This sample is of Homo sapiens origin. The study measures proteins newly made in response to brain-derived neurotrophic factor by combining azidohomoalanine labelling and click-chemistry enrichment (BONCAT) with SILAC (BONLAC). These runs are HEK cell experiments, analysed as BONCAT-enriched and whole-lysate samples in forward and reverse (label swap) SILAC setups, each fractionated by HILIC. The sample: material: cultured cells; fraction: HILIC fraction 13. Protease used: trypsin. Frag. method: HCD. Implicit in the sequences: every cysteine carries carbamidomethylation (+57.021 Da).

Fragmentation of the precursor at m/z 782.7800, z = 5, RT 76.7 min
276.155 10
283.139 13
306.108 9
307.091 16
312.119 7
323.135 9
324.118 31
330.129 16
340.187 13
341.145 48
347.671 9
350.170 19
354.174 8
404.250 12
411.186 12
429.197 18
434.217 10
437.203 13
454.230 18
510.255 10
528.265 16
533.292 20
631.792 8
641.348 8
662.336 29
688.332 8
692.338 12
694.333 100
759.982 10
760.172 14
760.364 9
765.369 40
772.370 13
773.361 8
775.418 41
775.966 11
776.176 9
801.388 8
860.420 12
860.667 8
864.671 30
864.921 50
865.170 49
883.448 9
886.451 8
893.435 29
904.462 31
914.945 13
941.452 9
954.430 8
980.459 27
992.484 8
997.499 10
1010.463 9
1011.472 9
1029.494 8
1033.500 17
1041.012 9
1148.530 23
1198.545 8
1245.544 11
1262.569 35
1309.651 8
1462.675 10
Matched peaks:
m/z 341.145: b3
m/z 775.418: y6
m/z 1262.569: y10
m/z 324.118: b3-NH3
m/z 904.462: y7
m/z 662.336: y5
m/z 1148.530: y9
m/z 533.292: y4
m/z 429.197: internal-IDEA
m/z 454.230: b4
m/z 1033.500: y8
m/z 330.129: internal-EAE
m/z 437.203: b4-NH3
m/z 340.187: internal-PEL
m/z 404.250: y3
m/z 1245.544: y10-NH3
m/z 276.155: y2
m/z 1462.675: y12
m/z 323.135: b3-H2O
m/z 883.448: b24+++
m/z 1010.463: y17++
m/z 631.792: y10++
m/z 886.451: y7-H2O
m/z 688.332: y11++
m/z 312.119: internal-EAE-H2O
Potential peptides:
#1 NPELPN[Deamidated]AAQAQKEEQLKIDEAESLNDEELEEKEK (0.30)
#2 NPELPNAAQ[Deamidated]AQKEEQLKIDEAESLNDEELEEKEK (0.20)
#3 NPELPNAAQAQ[Deamidated]KEEQLKIDEAESLNDEELEEKEK (0.15)
#4 NPELPNAAQAQKEEQ[Deamidated]LKIDEAESLNDEELEEKEK (0.15)
The peaks do not settle the modification site.
Source protein: SWI/SNF-related matrix-associated actin-dependent regulator of chromatin subfamily A member 5 (SMARCA5, O60264) | Protein positions: 803-836 | Organism: Homo sapiens